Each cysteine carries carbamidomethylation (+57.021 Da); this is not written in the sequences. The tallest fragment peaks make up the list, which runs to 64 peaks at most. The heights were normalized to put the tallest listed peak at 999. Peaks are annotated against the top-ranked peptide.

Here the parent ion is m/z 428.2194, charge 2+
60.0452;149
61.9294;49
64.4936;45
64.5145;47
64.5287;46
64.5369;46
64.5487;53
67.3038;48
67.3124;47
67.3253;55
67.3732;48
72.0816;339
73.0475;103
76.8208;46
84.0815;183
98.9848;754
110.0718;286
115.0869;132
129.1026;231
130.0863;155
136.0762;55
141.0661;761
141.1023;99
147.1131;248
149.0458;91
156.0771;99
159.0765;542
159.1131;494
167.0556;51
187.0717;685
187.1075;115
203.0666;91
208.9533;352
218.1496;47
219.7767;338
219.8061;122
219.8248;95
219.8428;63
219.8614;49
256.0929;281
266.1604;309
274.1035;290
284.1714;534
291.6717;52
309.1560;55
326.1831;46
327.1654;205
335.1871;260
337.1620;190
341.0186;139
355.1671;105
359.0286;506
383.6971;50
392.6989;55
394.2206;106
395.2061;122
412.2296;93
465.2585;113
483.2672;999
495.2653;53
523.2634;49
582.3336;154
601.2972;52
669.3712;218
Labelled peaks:
147.1131  y1
284.1714  y2
412.2296  y3
483.2672  y4
582.3336  y5
291.6717  y5++
669.3712  y6
335.1871  y6++
392.6989  y7++
187.0717  b2
274.1035  b3
355.1671  b7++
129.1026  y1-H2O
130.0863  y1-NH3
266.1604  y2-H2O
394.2206  y3-H2O
395.2061  y3-NH3
465.2585  y4-H2O
326.1831  y6-H2O++
383.6971  y7-H2O++
256.0929  b3-H2O
159.0765  a2
159.1131  int(SV-CO)
187.1075  int(SV)
203.0666  int(DS)
337.1620  int(AQH)
60.0452  immonium S
72.0816  immonium V
84.0815  immonium K-NH3
110.0718  immonium H
Call: ADSVAQHK, 99%
Modifications: none
Chemical formula: C35H58N12O13
Monoisotopic mass: 854.4246 Da
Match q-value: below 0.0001
From protein: NADH dehydrogenase (Ubiquinone) 13 kDa B subunit (ND-13B, Q9VTB4)
Position in protein: 56-63
Precursor neutral mass: 854.424 Da

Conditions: The sample material stems from Drosophila melanogaster. Proteolytic enzyme: trypsin. The mass spectrometer used was Q Exactive HF, with HCD as the fragmentation method.